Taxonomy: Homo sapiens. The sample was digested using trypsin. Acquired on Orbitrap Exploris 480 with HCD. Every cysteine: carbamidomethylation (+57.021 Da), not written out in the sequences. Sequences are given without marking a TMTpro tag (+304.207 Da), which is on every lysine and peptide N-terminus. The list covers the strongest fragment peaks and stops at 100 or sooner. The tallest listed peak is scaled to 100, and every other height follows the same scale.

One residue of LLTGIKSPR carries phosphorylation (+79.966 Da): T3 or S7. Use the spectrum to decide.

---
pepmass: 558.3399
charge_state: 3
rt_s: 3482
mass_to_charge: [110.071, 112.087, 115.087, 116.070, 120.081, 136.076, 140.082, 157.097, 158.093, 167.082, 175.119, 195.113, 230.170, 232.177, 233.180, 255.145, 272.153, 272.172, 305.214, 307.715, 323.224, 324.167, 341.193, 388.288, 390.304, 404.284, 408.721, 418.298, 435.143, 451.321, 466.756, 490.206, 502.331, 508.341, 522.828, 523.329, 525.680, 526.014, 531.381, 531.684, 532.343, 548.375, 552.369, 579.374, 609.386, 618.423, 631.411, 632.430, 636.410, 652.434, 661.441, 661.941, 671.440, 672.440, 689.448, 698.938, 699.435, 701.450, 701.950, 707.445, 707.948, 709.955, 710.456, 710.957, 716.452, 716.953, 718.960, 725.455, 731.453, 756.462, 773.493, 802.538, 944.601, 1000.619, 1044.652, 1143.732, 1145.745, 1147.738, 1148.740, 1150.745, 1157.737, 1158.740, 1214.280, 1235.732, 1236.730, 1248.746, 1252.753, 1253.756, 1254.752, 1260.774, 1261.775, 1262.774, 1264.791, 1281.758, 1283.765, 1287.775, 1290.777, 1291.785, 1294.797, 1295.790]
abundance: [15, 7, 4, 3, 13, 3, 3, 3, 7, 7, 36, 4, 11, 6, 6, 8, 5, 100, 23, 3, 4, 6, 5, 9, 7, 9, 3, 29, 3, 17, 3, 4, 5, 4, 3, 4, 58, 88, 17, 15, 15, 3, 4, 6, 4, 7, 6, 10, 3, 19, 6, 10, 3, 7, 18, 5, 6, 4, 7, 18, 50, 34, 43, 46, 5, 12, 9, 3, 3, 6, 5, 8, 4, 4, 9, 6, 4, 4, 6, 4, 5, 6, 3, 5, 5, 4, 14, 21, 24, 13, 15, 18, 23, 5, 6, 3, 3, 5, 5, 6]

Modified at S7: LLTGIKS[+79.9663]PR. b3 at 632.430, b4 at 689.448 and b5 at 802.538 can be matched with the modification on S7, but not with it on T3.

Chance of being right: 0.99
Peak identities:
immonium R-NH3	112.087
y1-NH3	158.093
y1	175.119
y2-NH3	255.145
y2	272.172
intact tag	305.214
y3-H3PO4	341.193
a1	390.304
b1	418.298
y7-H3PO4²⁺	522.828
y7-H3PO4²⁺ isotope	523.329
prec-H3PO4³⁺	525.680
prec-H3PO4³⁺ isotope	526.014
b2	531.381
y8-H3PO4²⁺	579.374
b3	632.430
b7-H3PO4²⁺	652.434
b4-H2O	671.440
b4	689.448
y4-H3PO4	773.493
b5	802.538
y7-H3PO4	1044.652
y8-H3PO4	1157.737
y8-H3PO4 isotope	1158.740